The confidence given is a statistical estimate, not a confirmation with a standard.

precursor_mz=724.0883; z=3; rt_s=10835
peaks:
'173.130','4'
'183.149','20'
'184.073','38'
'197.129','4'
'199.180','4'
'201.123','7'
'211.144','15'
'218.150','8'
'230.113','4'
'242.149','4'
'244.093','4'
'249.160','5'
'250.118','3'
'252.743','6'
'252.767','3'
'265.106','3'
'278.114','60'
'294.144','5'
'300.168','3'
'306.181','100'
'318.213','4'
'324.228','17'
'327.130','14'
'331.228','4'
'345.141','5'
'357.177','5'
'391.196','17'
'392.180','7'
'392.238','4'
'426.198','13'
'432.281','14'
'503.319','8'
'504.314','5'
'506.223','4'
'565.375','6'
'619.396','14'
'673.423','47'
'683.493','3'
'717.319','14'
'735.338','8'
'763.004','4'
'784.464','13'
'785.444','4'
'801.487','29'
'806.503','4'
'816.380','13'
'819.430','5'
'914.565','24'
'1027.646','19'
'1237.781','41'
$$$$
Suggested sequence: [Carbamyl]-AYLDQTVVPILLQGLATLAK 90%
Monoisotopic mass: 2169.2409 Da
Share of listed intensity explained: 67%
Peaks accounted for: 183.149 [internal PI-CO], 197.129 [internal VP], 201.123 [y2-NH3], 211.144 [internal PI], 218.150 [y2], 230.113 [internal QT], 242.149 [internal LQ], 244.093 [internal DQ], 250.118 [a2], 278.114 [b2], 324.228 [internal PIL], 327.130 [internal DQT-H2O], 331.228 [y3], 345.141 [internal DQT], 357.177 [internal LDQ], 391.196 [b3], 392.180 [internal YLD], 392.238 [y8-H2O 2+], 432.281 [y4], 503.319 [y5], 506.223 [b4], 619.396 [y12 2+], 673.423 [y7], 717.319 [b6-H2O], 735.338 [b6], 784.464 [y8-NH3], 801.487 [y8], 816.380 [b7-H2O], 914.565 [y9], 1027.646 [y10], 1237.781 [y12]

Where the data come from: The sample analysed here came from Nematostella vectensis. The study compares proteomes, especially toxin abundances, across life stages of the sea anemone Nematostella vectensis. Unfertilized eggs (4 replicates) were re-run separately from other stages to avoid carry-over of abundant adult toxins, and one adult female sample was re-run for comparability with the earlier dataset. Enzyme used for proteolysis: trypsin. Which instrument and fragmentation? Q Exactive and HCD.